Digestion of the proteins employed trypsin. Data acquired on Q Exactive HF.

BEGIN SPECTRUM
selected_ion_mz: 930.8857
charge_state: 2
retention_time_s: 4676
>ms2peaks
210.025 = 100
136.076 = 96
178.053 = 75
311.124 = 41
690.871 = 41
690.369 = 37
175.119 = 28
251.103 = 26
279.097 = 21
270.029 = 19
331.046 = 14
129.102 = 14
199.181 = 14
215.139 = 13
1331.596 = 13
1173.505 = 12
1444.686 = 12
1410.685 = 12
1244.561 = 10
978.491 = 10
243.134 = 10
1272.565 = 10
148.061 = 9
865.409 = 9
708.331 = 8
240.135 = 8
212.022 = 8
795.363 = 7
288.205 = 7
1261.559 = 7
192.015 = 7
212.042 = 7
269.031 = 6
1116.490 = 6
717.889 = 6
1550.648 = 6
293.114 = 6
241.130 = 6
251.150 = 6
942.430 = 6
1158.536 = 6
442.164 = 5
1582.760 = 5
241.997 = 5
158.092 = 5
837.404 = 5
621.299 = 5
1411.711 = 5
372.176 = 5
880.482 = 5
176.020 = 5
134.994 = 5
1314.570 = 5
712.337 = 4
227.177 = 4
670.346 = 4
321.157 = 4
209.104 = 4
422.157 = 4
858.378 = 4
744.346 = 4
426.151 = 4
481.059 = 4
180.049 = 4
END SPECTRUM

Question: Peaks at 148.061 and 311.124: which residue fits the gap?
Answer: It works out to 163.063, which fits tyrosine (Y) (residue mass 163.063).

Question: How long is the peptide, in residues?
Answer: Its length is 15 residues.

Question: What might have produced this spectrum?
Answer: LEEKEDNEEGVYDYE 99%

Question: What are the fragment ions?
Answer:
mz,ion
136.08,immonium Y
148.06,y1
215.14,a2
243.13,b2
293.11,y2-H2O
311.12,y2
372.18,b3
426.15,y3
442.16,internal-YDY
744.35,b6
858.38,b7
1116.49,b9
1173.51,b10
1244.56,a11
1272.57,b11
1550.65,b13

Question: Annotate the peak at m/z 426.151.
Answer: m/z 426.151 is y3: the last 3 residues (DYE), charge 1+.

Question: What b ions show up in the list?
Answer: b2, b3, b6, b7, b9, b10, b11 and b13.

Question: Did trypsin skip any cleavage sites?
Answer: Yes, 1: after K4.

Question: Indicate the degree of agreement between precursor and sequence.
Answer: Calculated m/z: 930.8865; error: -0.9 ppm.